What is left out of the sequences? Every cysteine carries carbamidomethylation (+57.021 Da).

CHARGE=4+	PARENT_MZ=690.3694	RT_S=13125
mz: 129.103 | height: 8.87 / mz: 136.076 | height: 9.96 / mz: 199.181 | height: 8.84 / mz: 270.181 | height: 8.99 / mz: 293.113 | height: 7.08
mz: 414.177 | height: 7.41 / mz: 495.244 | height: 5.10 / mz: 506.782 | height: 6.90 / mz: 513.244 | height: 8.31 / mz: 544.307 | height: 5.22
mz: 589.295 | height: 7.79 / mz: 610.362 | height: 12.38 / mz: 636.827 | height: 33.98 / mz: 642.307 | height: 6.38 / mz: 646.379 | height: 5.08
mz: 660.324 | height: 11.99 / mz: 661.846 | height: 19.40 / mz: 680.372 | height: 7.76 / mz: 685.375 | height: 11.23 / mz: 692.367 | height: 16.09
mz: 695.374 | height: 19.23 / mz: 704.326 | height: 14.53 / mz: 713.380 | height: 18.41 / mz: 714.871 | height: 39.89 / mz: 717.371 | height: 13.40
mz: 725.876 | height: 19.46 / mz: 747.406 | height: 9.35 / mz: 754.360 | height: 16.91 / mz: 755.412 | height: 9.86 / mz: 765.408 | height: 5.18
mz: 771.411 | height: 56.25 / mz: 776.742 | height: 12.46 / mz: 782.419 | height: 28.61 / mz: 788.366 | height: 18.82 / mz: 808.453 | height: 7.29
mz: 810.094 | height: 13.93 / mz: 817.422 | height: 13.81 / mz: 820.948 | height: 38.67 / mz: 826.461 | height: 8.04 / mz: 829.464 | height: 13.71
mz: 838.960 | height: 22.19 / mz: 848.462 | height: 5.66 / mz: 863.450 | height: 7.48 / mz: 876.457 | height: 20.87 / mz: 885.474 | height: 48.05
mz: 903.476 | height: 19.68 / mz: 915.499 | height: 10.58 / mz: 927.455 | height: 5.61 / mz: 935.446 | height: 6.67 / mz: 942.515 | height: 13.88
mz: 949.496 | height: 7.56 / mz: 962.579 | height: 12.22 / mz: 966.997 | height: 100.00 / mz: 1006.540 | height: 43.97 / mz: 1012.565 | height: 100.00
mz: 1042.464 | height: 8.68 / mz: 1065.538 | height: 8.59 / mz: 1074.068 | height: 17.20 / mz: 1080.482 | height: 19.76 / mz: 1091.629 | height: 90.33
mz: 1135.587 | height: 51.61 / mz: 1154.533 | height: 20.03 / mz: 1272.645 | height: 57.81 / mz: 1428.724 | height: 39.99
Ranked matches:
1) LLGEAQTLYEVLGVHEGTTTEEIKK	secure
Modified residues: none
Chemical formula: C122H200N30O42
Calculated mass: 2757.4436 Da
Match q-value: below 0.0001
Species: Toxoplasma gondii
Observed mass: 2757.448 Da
Fragment annotation:
646.379  y5
848.462  y7
1006.540  y9
1135.587  y10
1272.645  y11
636.827  y11(2+)
1428.724  y13
714.871  y13(2+)
771.411  y14(2+)
820.948  y15(2+)
885.474  y16(2+)
966.997  y17(2+)
1074.068  y19(2+)
713.380  b7
826.461  b8
129.103  y1-H2O
876.457  y16-H2O(2+)
1065.538  y19-NH3(2+)
695.374  b7-H2O
808.453  b8-H2O
199.181  a2
270.181  int VLG
293.113  int YE
136.076  imm(Y)

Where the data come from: Organisms in this study: Homo sapiens and Toxoplasma gondii RH. The sample: strain: RH AP2XII-1 mAID / AP2XI-2 mAID; material: infected human foreskin fibroblast cells; genotype: AP2XII-1 and AP2XI-2 conditional double knockdown (auxin-inducible degron); treatment: indole-3-acetic acid (AP2 depletion); time: 48 h; medium: DMEM with 10% fetal bovine serum. Enzyme: trypsin. Note that the instrument was Q Exactive HF.